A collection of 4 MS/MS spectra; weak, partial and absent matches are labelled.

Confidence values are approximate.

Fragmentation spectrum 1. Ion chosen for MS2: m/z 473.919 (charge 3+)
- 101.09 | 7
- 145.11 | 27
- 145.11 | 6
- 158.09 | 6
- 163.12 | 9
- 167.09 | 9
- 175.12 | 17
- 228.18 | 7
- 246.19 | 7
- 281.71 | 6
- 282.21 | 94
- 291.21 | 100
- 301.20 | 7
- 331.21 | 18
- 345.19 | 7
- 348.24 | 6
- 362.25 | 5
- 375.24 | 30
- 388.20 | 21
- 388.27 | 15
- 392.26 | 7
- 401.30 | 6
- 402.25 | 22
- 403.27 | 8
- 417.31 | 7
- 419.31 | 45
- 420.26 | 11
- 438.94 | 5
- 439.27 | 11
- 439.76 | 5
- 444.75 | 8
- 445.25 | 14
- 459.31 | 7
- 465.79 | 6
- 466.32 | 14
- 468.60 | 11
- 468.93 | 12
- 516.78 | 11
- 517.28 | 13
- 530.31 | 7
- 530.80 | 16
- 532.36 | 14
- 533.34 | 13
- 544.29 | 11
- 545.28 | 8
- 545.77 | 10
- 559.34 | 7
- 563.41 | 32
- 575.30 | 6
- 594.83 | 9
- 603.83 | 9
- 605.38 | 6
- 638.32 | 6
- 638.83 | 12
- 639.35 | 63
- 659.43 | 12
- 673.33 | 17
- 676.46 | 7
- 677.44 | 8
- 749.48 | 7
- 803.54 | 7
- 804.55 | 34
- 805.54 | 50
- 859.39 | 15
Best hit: (itraq4)-GADGSP(ox)GK(itraq4)DGVR [35%]
Measured neutral mass: 1418.735 Da
Identified fragments:
- 101.09 | 7 "unassigned"
- 145.11 | 27 "tag ion"
- 145.11 | 6 "unassigned"
- 158.09 | 6 "y1-NH3"
- 163.12 | 9 "unassigned"
- 167.09 | 9 "unassigned"
- 175.12 | 17 "y1"
- 228.18 | 7 "unassigned"
- 246.19 | 7 "unassigned"
- 281.71 | 6 "unassigned"
- 282.21 | 94 "unassigned"
- 291.21 | 100 "unassigned"
- 301.20 | 7 "unassigned"
- 331.21 | 18 "y3"
- 345.19 | 7 "unassigned"
- 348.24 | 6 "unassigned"
- 362.25 | 5 "unassigned"
- 375.24 | 30 "unassigned"
- 388.20 | 21 "b3"
- 388.27 | 15 "unassigned"
- 392.26 | 7 "unassigned"
- 401.30 | 6 "unassigned"
- 402.25 | 22 "unassigned"
- 403.27 | 8 "unassigned"
- 417.31 | 7 "unassigned"
- 419.31 | 45 "unassigned"
- 420.26 | 11 "unassigned"
- 438.94 | 5 "unassigned"
- 439.27 | 11 "unassigned"
- 439.76 | 5 "unassigned"
- 444.75 | 8 "y7^2"
- 445.25 | 14 "unassigned"
- 459.31 | 7 "unassigned"
- 465.79 | 6 "unassigned"
- 466.32 | 14 "unassigned"
- 468.60 | 11 "unassigned"
- 468.93 | 12 "unassigned"
- 516.78 | 11 "y9^2"
- 517.28 | 13 "y9^2 M+1"
- 530.31 | 7 "unassigned"
- 530.80 | 16 "unassigned"
- 532.36 | 14 "unassigned"
- 533.34 | 13 "unassigned"
- 544.29 | 11 "unassigned"
- 545.28 | 8 "b9^2"
- 545.77 | 10 "b9^2 M+1"
- 559.34 | 7 "unassigned"
- 563.41 | 32 "unassigned"
- 575.30 | 6 "unassigned"
- 594.83 | 9 "unassigned"
- 603.83 | 9 "unassigned"
- 605.38 | 6 "unassigned"
- 638.32 | 6 "unassigned"
- 638.83 | 12 "unassigned"
- 639.35 | 63 "unassigned"
- 659.43 | 12 "unassigned"
- 673.33 | 17 "unassigned"
- 676.46 | 7 "unassigned"
- 677.44 | 8 "unassigned"
- 749.48 | 7 "unassigned"
- 803.54 | 7 "unassigned"
- 804.55 | 34 "unassigned"
- 805.54 | 50 "unassigned"
- 859.39 | 15 "unassigned"

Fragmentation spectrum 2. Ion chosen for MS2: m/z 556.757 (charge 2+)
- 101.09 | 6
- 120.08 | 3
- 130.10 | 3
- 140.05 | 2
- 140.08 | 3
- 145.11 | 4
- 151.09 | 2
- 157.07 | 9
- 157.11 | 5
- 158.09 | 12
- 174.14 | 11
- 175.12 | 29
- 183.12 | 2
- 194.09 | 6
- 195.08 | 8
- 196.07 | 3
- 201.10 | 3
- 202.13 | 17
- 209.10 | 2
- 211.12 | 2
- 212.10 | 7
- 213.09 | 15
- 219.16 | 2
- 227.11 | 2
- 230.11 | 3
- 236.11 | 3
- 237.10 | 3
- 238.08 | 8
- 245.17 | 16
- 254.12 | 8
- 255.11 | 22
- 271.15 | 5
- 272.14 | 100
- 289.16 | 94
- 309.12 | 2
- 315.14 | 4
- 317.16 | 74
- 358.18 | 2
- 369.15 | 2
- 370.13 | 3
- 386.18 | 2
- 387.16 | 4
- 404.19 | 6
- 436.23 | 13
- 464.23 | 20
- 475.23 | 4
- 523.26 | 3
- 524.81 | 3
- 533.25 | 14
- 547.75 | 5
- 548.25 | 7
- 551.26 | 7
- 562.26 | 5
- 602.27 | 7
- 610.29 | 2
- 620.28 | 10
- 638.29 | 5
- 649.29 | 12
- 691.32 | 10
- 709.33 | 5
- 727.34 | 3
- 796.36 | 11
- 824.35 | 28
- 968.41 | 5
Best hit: (itraq4)-GDFSSAN(deam)NR [99%]
Theoretical neutral mass: 1111.5016 Da | Share of listed intensity explained: 75% | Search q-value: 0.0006 | Protein's organism: Homo sapiens | Measured neutral mass: 1111.499 Da
Identified fragments:
- 101.09 | 6 "unassigned"
- 120.08 | 3 "Imm-F"
- 130.10 | 3 "unassigned"
- 140.05 | 2 "unassigned"
- 140.08 | 3 "unassigned"
- 145.11 | 4 "tag ion"
- 151.09 | 2 "unassigned"
- 157.07 | 9 "unassigned"
- 157.11 | 5 "y1-H2O"
- 158.09 | 12 "y1-NH3"
- 174.14 | 11 "a1"
- 175.12 | 29 "y1"
- 183.12 | 2 "unassigned"
- 194.09 | 6 "unassigned"
- 195.08 | 8 "unassigned"
- 196.07 | 3 "unassigned"
- 201.10 | 3 "unassigned"
- 202.13 | 17 "b1"
- 209.10 | 2 "unassigned"
- 211.12 | 2 "unassigned"
- 212.10 | 7 "unassigned"
- 213.09 | 15 "unassigned"
- 219.16 | 2 "unassigned"
- 227.11 | 2 "unassigned"
- 230.11 | 3 "unassigned"
- 236.11 | 3 "unassigned"
- 237.10 | 3 "unassigned"
- 238.08 | 8 "unassigned"
- 245.17 | 16 "unassigned"
- 254.12 | 8 "unassigned"
- 255.11 | 22 "unassigned"
- 271.15 | 5 "y2-H2O"
- 272.14 | 100 "y2-NH3"
- 289.16 | 94 "y2"
- 309.12 | 2 "unassigned"
- 315.14 | 4 "unassigned"
- 317.16 | 74 "b2"
- 358.18 | 2 "unassigned"
- 369.15 | 2 "unassigned"
- 370.13 | 3 "unassigned"
- 386.18 | 2 "y3-H2O"
- 387.16 | 4 "y3-NH3"
- 404.19 | 6 "y3"
- 436.23 | 13 "a3"
- 464.23 | 20 "b3"
- 475.23 | 4 "y4"
- 523.26 | 3 "a4"
- 524.81 | 3 "unassigned"
- 533.25 | 14 "b4-H2O"
- 547.75 | 5 "p-H2O^2"
- 548.25 | 7 "p-NH3^2"
- 551.26 | 7 "b4"
- 562.26 | 5 "y5"
- 602.27 | 7 "unassigned"
- 610.29 | 2 "a5"
- 620.28 | 10 "b5-H2O"
- 638.29 | 5 "b5"
- 649.29 | 12 "y6"
- 691.32 | 10 "b6-H2O"
- 709.33 | 5 "b6"
- 727.34 | 3 "unassigned"
- 796.36 | 11 "y7"
- 824.35 | 28 "b7"
- 968.41 | 5 "unassigned"

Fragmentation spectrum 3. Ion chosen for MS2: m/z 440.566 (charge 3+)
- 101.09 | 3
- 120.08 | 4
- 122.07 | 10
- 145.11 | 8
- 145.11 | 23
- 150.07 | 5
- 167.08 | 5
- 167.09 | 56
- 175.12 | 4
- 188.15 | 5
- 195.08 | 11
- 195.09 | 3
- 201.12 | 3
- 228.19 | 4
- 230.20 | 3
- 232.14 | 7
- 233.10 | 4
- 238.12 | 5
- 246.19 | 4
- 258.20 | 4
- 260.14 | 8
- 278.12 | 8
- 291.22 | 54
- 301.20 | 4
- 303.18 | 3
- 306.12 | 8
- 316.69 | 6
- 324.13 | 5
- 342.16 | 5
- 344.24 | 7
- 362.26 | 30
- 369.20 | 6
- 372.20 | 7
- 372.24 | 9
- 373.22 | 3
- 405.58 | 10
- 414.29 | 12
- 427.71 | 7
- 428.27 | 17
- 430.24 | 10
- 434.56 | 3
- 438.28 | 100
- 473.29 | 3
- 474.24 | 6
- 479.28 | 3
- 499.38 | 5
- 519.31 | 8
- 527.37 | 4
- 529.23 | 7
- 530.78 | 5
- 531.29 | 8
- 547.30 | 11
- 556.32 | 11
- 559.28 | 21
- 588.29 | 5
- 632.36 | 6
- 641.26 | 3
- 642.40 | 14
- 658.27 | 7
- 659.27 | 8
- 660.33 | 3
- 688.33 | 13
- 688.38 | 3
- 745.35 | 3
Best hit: (itraq4)-DLGEEH(cam)FK(itraq4) [75%]
Measured neutral mass: 1318.676 Da
Identified fragments:
- 101.09 | 3 "unassigned"
- 120.08 | 4 "Imm-F"
- 122.07 | 10 "unassigned"
- 145.11 | 8 "unassigned"
- 145.11 | 23 "unassigned"
- 150.07 | 5 "unassigned"
- 167.08 | 5 "unassigned"
- 167.09 | 56 "unassigned"
- 175.12 | 4 "unassigned"
- 188.15 | 5 "unassigned"
- 195.08 | 11 "unassigned"
- 195.09 | 3 "unassigned"
- 201.12 | 3 "unassigned"
- 228.19 | 4 "unassigned"
- 230.20 | 3 "unassigned"
- 232.14 | 7 "a1"
- 233.10 | 4 "unassigned"
- 238.12 | 5 "unassigned"
- 246.19 | 4 "unassigned"
- 258.20 | 4 "unassigned"
- 260.14 | 8 "b1"
- 278.12 | 8 "unassigned"
- 291.22 | 54 "y1"
- 301.20 | 4 "unassigned"
- 303.18 | 3 "unassigned"
- 306.12 | 8 "unassigned"
- 316.69 | 6 "y3^2"
- 324.13 | 5 "unassigned"
- 342.16 | 5 "unassigned"
- 344.24 | 7 "unassigned"
- 362.26 | 30 "unassigned"
- 369.20 | 6 "unassigned"
- 372.20 | 7 "y4-H2O^2"
- 372.24 | 9 "unassigned"
- 373.22 | 3 "b2"
- 405.58 | 10 "unassigned"
- 414.29 | 12 "unassigned"
- 427.71 | 7 "unassigned"
- 428.27 | 17 "unassigned"
- 430.24 | 10 "b3"
- 434.56 | 3 "p-H2O^3"
- 438.28 | 100 "y2"
- 473.29 | 3 "unassigned"
- 474.24 | 6 "y6^2"
- 479.28 | 3 "unassigned"
- 499.38 | 5 "unassigned"
- 519.31 | 8 "unassigned"
- 527.37 | 4 "unassigned"
- 529.23 | 7 "unassigned"
- 530.78 | 5 "y7^2"
- 531.29 | 8 "a4"
- 547.30 | 11 "unassigned"
- 556.32 | 11 "unassigned"
- 559.28 | 21 "b4"
- 588.29 | 5 "unassigned"
- 632.36 | 6 "y3"
- 641.26 | 3 "unassigned"
- 642.40 | 14 "unassigned"
- 658.27 | 7 "unassigned"
- 659.27 | 8 "unassigned"
- 660.33 | 3 "a5"
- 688.33 | 13 "b5"
- 688.38 | 3 "unassigned"
- 745.35 | 3 "unassigned"

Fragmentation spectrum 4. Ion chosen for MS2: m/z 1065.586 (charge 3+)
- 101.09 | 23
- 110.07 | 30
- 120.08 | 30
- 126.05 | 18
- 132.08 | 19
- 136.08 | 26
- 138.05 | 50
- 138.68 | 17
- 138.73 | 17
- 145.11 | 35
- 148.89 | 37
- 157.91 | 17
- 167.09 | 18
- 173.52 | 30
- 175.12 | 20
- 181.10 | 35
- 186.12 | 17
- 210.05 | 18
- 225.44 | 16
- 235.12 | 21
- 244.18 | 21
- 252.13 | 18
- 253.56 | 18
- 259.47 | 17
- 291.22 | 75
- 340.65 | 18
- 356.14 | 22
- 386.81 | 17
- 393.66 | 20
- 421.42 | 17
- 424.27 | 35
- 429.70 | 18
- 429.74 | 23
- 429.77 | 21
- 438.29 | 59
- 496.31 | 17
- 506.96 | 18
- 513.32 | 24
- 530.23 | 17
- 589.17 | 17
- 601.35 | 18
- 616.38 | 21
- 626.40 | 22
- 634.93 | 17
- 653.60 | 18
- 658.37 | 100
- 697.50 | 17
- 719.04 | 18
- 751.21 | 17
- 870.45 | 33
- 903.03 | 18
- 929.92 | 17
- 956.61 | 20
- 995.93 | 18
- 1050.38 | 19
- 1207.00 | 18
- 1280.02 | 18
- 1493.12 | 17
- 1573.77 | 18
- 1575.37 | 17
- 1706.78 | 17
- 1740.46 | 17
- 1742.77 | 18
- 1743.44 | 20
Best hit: (itraq4)-VPTAIHQLYLDSNK(itraq4)IETIPN(deam)GYFK(itraq4) [75%]
Measured neutral mass: 3193.736 Da
Identified fragments:
- 101.09 | 23 "unassigned"
- 110.07 | 30 "Imm-H"
- 120.08 | 30 "Imm-F"
- 126.05 | 18 "unassigned"
- 132.08 | 19 "unassigned"
- 136.08 | 26 "Imm-Y"
- 138.05 | 50 "unassigned"
- 138.68 | 17 "unassigned"
- 138.73 | 17 "unassigned"
- 145.11 | 35 "tag ion"
- 148.89 | 37 "unassigned"
- 157.91 | 17 "unassigned"
- 167.09 | 18 "unassigned"
- 173.52 | 30 "unassigned"
- 175.12 | 20 "unassigned"
- 181.10 | 35 "unassigned"
- 186.12 | 17 "unassigned"
- 210.05 | 18 "unassigned"
- 225.44 | 16 "unassigned"
- 235.12 | 21 "unassigned"
- 244.18 | 21 "b1"
- 252.13 | 18 "unassigned"
- 253.56 | 18 "unassigned"
- 259.47 | 17 "unassigned"
- 291.22 | 75 "y1"
- 340.65 | 18 "unassigned"
- 356.14 | 22 "unassigned"
- 386.81 | 17 "unassigned"
- 393.66 | 20 "unassigned"
- 421.42 | 17 "unassigned"
- 424.27 | 35 "b3-H2O"
- 429.70 | 18 "unassigned"
- 429.74 | 23 "unassigned"
- 429.77 | 21 "unassigned"
- 438.29 | 59 "y2"
- 496.31 | 17 "unassigned"
- 506.96 | 18 "unassigned"
- 513.32 | 24 "b4"
- 530.23 | 17 "unassigned"
- 589.17 | 17 "unassigned"
- 601.35 | 18 "y3"
- 616.38 | 21 "int(K(itraq4)IET)"
- 626.40 | 22 "b5"
- 634.93 | 17 "unassigned"
- 653.60 | 18 "unassigned"
- 658.37 | 100 "y4"
- 697.50 | 17 "unassigned"
- 719.04 | 18 "unassigned"
- 751.21 | 17 "unassigned"
- 870.45 | 33 "y6"
- 903.03 | 18 "unassigned"
- 929.92 | 17 "unassigned"
- 956.61 | 20 "unassigned"
- 995.93 | 18 "unassigned"
- 1050.38 | 19 "unassigned"
- 1207.00 | 18 "unassigned"
- 1280.02 | 18 "unassigned"
- 1493.12 | 17 "unassigned"
- 1573.77 | 18 "unassigned"
- 1575.37 | 17 "unassigned"
- 1706.78 | 17 "unassigned"
- 1740.46 | 17 "unassigned"
- 1742.77 | 18 "unassigned"
- 1743.44 | 20 "unassigned"

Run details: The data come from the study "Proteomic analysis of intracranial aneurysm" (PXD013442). Derived from Homo sapiens. The study examines the proteomic basis of intracranial aneurysm formation, rupture and subsequent cerebral vasospasm. Pooled brain vessel tissue and serum from three patient subgroups with intracranial aneurysm and a control group without cerebrovascular disorder were compared by iTRAQ labelling, with each run holding all four groups. The sample: material: brain vessel tissue; groups in itraq mix: control and three intracranial aneurysm subgroups (pooled). Protein cleavage by trypsin. Mass spectrometer LTQ Orbitrap, fragmentation HCD.